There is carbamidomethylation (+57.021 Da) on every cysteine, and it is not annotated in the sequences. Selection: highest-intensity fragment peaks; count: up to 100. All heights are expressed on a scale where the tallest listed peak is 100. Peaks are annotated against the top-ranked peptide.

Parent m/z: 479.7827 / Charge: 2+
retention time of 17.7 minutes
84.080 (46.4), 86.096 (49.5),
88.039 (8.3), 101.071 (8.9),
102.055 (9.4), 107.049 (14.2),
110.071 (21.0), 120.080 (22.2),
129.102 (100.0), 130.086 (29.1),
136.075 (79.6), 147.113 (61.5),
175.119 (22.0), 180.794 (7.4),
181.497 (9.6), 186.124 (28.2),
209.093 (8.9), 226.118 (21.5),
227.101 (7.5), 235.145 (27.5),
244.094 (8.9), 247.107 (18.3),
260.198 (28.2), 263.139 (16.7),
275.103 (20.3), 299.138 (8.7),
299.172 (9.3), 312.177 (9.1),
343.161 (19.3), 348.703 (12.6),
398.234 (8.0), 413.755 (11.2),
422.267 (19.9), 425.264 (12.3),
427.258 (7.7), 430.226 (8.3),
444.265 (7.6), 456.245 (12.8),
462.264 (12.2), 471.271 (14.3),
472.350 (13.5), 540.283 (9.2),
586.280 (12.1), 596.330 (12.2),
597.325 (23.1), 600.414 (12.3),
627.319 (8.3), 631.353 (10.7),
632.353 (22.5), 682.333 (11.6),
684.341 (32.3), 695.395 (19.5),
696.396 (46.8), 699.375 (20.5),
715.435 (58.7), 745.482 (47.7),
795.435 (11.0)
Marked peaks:
K-NH3 immonium	84.08
L/I immonium	86.10
a1	88.04
Q immonium	101.07
y1-H2O	129.10
y1-NH3	130.09
y1	147.11
b2-H2O	226.12
b2-NH3	227.10
y2	260.20
internal-DQV	343.16
y7-NH3++	413.76
y7++	422.27
internal-DQVL	456.25
p-NH3++	471.27
y4	472.35
b5	586.28
y5	600.41
b6-NH3	682.33
b6	699.38
y6	715.44
b7-NH3	795.44
Proposed sequence: DKDQVLIK
Estimated confidence: 99%
Modified residues: none; Theoretical neutral mass: 957.5495 Da; Precursor mass error: +1.4 ppm; Intensity explained: 47%; Bonds covered: 7 of 7; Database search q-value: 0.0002; Neutral mass: 957.551 Da; Order not fixed by the main ion series: none

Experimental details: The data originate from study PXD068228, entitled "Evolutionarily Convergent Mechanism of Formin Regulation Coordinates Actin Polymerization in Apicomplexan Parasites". Source species: Toxoplasma gondii ME49. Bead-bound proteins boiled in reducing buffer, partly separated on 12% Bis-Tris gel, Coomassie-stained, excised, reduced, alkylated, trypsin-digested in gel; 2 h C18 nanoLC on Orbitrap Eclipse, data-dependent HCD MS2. The sample: strain: ME49; extract: in-gel tryptic digest. Digestion: trypsin. The mass spectrometer was Orbitrap Eclipse.